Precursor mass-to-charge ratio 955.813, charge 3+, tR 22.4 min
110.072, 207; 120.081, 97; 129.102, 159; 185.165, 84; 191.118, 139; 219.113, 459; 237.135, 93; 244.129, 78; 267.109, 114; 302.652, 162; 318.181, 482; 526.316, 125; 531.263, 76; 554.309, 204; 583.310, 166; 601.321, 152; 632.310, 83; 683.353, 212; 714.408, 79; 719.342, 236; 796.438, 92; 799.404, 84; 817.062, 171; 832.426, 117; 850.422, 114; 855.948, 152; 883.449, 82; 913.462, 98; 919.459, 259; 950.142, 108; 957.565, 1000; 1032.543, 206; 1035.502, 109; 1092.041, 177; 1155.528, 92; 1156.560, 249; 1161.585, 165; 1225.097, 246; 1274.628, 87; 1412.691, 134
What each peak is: 531.26 -> y6 | 632.31 -> y7 | 719.34 -> y8 | 832.43 -> y9 | 919.46 -> y10 | 1032.54 -> y11 | 1161.59 -> y12 | 1412.69 -> y15 | 799.40 -> y17++ | 855.95 -> y18++ | 913.46 -> y19++ | 1035.50 -> y21++ | 1092.04 -> y22++ | 1156.56 -> y23++ | 1225.10 -> y24++ | 1274.63 -> y25++ | 219.11 -> b2 | 318.18 -> b3 | 554.31 -> b5 | 683.35 -> b6 | 796.44 -> b7 | 1155.53 -> b10 | 191.12 -> a2 | 526.32 -> a5 | 950.14 -> prec-NH3+++ | 237.14 -> internal VH | 267.11 -> internal HE | 110.07 -> immonium H | 120.08 -> immonium F
Putative peptide: AFVVHELEDDLGKGGHELSLSTGNAGGR (confidence 0.99)
Calculated monoisotopic mass: 2864.4053 Da | Intensity explained: 69% | Backbone bonds with an ion: 17 of 27 | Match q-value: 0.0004 | Species: Brachypodium distachyon | Neutral mass: 2864.417 Da | Order not fixed by the main ion series: A1-F2, E8-D9, G12-K13, G14-H16, G23-R28

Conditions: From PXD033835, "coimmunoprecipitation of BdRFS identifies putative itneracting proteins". Organism of origin: Brachypodium distachyon. Recorded for this sample: material: leaf; health: healthy; extract: co-immunoprecipitation eluate, in-gel trypsin digest. The protease here was trypsin. Spectra from Q Exactive HF, fragmentation method HCD.